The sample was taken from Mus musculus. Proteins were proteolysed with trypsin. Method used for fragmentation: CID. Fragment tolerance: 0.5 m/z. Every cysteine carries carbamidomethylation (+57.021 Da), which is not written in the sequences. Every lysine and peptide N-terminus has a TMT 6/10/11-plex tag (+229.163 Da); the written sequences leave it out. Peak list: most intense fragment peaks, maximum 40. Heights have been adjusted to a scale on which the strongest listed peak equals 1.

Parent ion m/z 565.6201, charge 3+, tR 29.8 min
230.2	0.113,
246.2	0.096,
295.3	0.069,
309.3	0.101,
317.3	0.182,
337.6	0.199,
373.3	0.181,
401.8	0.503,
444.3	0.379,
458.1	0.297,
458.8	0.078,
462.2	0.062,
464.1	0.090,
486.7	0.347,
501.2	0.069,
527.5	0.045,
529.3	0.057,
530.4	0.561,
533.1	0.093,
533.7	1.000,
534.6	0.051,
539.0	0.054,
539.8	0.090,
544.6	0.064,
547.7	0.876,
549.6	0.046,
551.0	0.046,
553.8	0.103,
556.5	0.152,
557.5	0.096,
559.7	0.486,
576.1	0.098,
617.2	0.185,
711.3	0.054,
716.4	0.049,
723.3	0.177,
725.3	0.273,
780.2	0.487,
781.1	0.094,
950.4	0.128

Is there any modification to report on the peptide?
The answer is no.

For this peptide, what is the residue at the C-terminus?
R (arginine).

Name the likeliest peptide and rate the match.
1. YSHGAGLGFNSEAR, 99%

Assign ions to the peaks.
y2 (246.2); y5 (576.1); y6 (723.3); y7 (780.2); y9 (950.4); y11 2+ (539.8); b3 2+ (309.3); b4 2+ (337.6); b5 2+ (373.3); b6 2+ (401.8); b7 2+ (458.1); b8 2+ (486.7); b12 2+ (725.3); b12-H2O 2+ (716.4); b3 or b10 2+ (617.2); p-H2O 3+ (559.7); y7 13C (781.1)

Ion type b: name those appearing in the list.
b3, b4, b5, b6, b7, b8 and b12.

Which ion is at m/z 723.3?
m/z 723.3 represents y6, namely the last 6 residues (FNSEAR), charge 1+.